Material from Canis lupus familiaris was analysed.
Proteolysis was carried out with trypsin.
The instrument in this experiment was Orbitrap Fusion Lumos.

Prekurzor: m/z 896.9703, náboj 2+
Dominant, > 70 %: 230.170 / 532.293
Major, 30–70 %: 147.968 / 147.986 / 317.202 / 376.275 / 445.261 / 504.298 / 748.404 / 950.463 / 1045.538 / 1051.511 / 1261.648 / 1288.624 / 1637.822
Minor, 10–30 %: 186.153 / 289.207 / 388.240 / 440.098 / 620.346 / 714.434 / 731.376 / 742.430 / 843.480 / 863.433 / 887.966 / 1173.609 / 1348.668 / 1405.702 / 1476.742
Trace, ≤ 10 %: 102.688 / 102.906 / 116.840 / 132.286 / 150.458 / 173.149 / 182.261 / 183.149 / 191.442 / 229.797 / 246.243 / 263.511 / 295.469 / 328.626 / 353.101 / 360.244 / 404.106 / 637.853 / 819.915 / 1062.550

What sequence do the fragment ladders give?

The 2+ precursor ion, m/z 896.9703, has neutral mass 1791.926 Da.

y ions read from the C-terminal end; the starting point is water plus a proton (19.018):
y1 376.275: +357.257 = K(+229.16)
y3 620.346: +244.071 = a gap that may be D + E, or M(+15.99) + P (this step gives no order)
y4 748.404: +128.058 = Q
y5 863.433: +115.029 = D
y6 950.463: +87.030 = S
y7 1051.511: +101.048 = T
y9 1261.648: +210.137 = a gap that may be L/I + P (this step gives no order)
y10 1348.668: +87.020 = S
y11 1405.702: +57.034 = G
y12 1476.742: +71.040 = A
Difference between MH+ and the last y ion: 316.19 = S with the terminal +229.16

b ions read from the N-terminal end; the starting point is a proton (1.007):
b1 317.202: +316.195 = S with the terminal +229.16
b2 388.240: +71.038 = A
b3 445.261: +57.021 = G
b4 532.293: +87.032 = S
b6 742.430: +210.137 = a gap that may be L/I + P (this step gives no order)
b7 843.480: +101.050 = T
b9 1045.538: +202.058 = a gap that may be A + M, or C + V, or D + S (this step gives no order)
b11 1288.624: +243.086 = a gap that may be D + Q, or E + N, or G + W (this step gives no order)
Last b ion to MH+ minus water: 486.30 = a gap that may be E + K(+229.16) (this step gives no order)

From b 1288.624, y 620.346 and the neutral mass: 115.03 = D
From b 1288.624, y 376.275 and the neutral mass: 129.04 = E

From these steps alone: [TMT6plex]-SAGS(210.137 Da)TSDQDEK[TMT6plex].

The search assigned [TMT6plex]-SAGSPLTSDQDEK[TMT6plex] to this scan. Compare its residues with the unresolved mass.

210.137 Da is PL, whose residues add up to 210.137.
Calculated mass 1791.926 Da; observed 1791.926 Da.

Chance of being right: 0.99
Peak annotations: cleaved tag = 230.170; b(4)+ = 532.293; a(4)+ = 504.298; y(9)+ = 1261.648; y(1)+ = 376.275; b(3)+ = 445.261; b(9)+ = 1045.538; b(11)+ = 1288.624; y(4)+ = 748.404; y(6)+ = 950.463; y(7)+ = 1051.511; b(1)+ = 317.202; b(2)+ = 388.240; y(5)+ = 863.433; y(3)+ = 620.346; y(11)+ = 1405.702; b(6)+ = 742.430; a(6)+ = 714.434; a(1)+ = 289.207; parent-H2O++ = 887.966; y(4)-NH3+ = 731.376; y(12)+ = 1476.742; b(7)+ = 843.480; y(10)+ = 1348.668; a(2)+ = 360.244